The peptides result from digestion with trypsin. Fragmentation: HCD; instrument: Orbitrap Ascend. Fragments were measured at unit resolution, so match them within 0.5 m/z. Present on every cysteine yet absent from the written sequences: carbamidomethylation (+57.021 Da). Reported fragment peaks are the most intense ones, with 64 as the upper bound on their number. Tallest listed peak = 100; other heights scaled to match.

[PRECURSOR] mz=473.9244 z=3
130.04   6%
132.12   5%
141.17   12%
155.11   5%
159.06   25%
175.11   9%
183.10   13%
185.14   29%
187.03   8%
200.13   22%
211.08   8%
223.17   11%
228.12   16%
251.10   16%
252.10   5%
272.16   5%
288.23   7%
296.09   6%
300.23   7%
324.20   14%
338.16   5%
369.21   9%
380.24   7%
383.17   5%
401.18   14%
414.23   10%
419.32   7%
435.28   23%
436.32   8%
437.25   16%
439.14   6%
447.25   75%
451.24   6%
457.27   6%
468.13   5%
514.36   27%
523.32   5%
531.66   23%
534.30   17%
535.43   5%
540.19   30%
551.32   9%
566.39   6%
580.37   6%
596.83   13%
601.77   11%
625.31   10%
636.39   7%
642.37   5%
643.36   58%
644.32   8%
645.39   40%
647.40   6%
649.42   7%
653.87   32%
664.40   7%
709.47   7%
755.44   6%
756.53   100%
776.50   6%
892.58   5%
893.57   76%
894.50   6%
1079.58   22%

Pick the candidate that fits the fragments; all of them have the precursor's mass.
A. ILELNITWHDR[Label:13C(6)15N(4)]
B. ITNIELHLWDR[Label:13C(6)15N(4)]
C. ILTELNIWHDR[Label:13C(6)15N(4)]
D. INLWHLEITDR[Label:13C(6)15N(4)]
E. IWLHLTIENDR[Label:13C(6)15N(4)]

D, peptide INLWHLEITDR[Label:13C(6)15N(4)]. b and y ions matched in the spectrum: 6 for A, 4 for B, 6 for C, 14 for D and 8 for E.

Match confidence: 0.99
Assignments: {"W immonium": 159.06, "y1": 185.14, "a2": 200.13, "b2-NH3": 211.08, "b2": 228.12, "y2": 300.23, "b6-H2O²⁺": 380.24, "y3-H2O": 383.17, "y3": 401.18, "y7²⁺": 447.25, "y4": 514.36, "y8²⁺": 540.19, "y9²⁺": 596.83, "y5-H2O": 625.31, "y5": 643.36, "y5 13C": 644.32, "y10²⁺": 653.87, "b5": 664.40, "y6": 756.53, "y7": 893.57, "y7 13C": 894.50, "y8": 1079.58}